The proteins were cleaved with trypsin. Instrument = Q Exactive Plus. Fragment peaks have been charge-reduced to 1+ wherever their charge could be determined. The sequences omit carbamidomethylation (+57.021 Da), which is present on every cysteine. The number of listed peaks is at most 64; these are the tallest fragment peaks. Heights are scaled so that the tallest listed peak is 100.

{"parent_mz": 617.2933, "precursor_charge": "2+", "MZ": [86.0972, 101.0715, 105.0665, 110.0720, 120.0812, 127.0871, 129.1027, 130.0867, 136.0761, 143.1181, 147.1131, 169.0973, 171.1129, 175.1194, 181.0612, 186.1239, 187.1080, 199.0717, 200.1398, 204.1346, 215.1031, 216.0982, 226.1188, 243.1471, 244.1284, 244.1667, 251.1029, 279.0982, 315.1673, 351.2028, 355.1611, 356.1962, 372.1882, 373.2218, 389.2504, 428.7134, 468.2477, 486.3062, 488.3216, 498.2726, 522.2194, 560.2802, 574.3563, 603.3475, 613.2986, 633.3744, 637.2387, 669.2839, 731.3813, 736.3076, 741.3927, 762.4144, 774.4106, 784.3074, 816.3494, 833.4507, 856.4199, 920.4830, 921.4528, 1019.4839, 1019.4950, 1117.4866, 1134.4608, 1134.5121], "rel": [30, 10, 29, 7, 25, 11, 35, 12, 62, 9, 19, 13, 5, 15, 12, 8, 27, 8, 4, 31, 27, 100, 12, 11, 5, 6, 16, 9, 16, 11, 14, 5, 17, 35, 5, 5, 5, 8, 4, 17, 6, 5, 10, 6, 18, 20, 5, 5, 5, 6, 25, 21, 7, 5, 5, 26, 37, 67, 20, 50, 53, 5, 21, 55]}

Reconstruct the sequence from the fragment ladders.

The precursor m/z of 617.2933 at charge 2+ translates to a neutral mass of 1232.572 Da.

y series, read from the C-terminus, beginning at water plus a proton (19.018):
y1 147.1131: +128.0953 = K
y2 204.1346: +57.0215 = G
y3 351.2028: +147.0682 = F
y4 498.2726: +147.0698 = F
y5 613.2986: +115.0260 = D
y6 741.3927: +128.0941 = K
y7 856.4199: +115.0272 = D
y8 1019.4839: +163.0640 = Y
y9 1134.5121: +115.0282 = D
From the final y ion to the full peptide (MH+): 99.07 = V

The sequence assigned to this spectrum is VDYDKDFFGK, and its computed mass is 1232.571 Da.

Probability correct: 99%
Fragment assignments: 136.0761: imm Y; 1134.5121: y9; 1019.4839: y8; 856.4199: y7; 129.1027: y1-H2O; 204.1346: y2; 187.1080: a2; 215.1031: b2; 120.0812: imm F; 741.3927: y6; 147.1131: y1; 613.2986: y5; 498.2726: y4; 130.0867: y1-NH3; 351.2028: y3; 186.1239: y2-H2O; 522.2194: DYDK internal; 1117.4866: y9-NH3; 428.7134: y7(2+)